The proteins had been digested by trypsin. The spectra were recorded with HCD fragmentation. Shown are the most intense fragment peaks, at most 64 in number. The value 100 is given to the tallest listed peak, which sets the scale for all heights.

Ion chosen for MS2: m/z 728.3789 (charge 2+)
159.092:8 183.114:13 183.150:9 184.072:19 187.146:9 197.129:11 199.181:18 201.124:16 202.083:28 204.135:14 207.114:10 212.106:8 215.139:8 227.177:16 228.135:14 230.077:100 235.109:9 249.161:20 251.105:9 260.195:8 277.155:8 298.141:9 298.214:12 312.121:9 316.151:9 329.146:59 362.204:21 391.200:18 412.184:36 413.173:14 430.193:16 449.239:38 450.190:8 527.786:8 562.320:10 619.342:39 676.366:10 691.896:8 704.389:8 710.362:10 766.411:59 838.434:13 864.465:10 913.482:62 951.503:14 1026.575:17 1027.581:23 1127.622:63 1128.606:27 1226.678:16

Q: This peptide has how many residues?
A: Peptide length = 14 residues.

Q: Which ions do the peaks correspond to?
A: 204.135 y2 +GK; 362.204 y4 +GT; 449.239 y5 +S; 562.320 y6 +L; 619.342 y7 +G; 766.411 y8 +F; 913.482 y9 +F; 1226.678 y12 +VTL; 230.077 b2 +ND; 329.146 b3 +V; 430.193 b4 +T; 312.121 b3-NH3; 412.184 b4-H2O; 202.083 a2; 183.114 internal-VT-H2O; 187.146 internal-TL-CO; 197.129 internal-TL-H2O; 201.124 internal-VT; 215.139 internal-TL; 298.141 internal-DVT-H2O; 316.151 internal-DVT

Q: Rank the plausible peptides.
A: NDVTLFFGLSGTGK
How sure: 0.99